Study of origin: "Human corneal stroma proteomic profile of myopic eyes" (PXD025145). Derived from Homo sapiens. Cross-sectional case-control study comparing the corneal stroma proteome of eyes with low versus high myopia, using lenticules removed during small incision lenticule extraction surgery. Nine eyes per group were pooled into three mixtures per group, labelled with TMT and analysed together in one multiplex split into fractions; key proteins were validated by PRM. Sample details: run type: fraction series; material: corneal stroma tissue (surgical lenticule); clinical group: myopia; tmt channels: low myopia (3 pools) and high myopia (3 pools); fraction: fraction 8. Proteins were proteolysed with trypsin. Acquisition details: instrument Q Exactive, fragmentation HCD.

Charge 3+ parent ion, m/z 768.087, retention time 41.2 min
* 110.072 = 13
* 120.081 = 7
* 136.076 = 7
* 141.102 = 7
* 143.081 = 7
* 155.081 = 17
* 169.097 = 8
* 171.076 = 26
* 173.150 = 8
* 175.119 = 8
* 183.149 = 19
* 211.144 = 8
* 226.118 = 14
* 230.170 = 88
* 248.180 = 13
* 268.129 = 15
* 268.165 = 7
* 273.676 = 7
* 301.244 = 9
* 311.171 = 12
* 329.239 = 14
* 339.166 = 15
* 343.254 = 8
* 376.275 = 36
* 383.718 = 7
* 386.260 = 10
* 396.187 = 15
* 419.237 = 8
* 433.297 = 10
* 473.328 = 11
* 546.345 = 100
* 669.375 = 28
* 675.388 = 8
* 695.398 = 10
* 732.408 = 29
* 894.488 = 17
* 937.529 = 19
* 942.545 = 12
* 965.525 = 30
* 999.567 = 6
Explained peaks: 376.275 [y1 +K(tmt)], 433.297 [y2 +G], 546.345 [y3 +P(ox)], 273.676 [y3^2], 675.388 [y4 +E], 732.408 [y5 +G], 942.545 [y7 +PL], 999.567 [y8 +G], 329.239 [b1 +(tmt)-V], 386.260 [b2 +G], 669.375 [b5 +P(ox)P(ox)G], 894.488 [b8 +PAG], 965.525 [b9 +A], 301.244 [a1], 937.529 [a9], 141.102 [internal PA-CO], 143.081 [internal GP(ox)-CO], 155.081 [internal GP], 169.097 [internal PA], 171.076 [internal GP(ox)], 183.149 [internal PL-CO], 211.144 [internal PL], 226.118 [internal GPA], 268.129 [internal P(ox)GP], 268.165 [internal GPL], 339.166 [internal P(ox)GPA], 396.187 [internal P(ox)GPAG], 230.170 [cleaved tag]
First choice: (tmt)-VGP(ox)P(ox)GPAGAP(ox)GPAGPLGEP(ox)GK(tmt)
How sure: favoured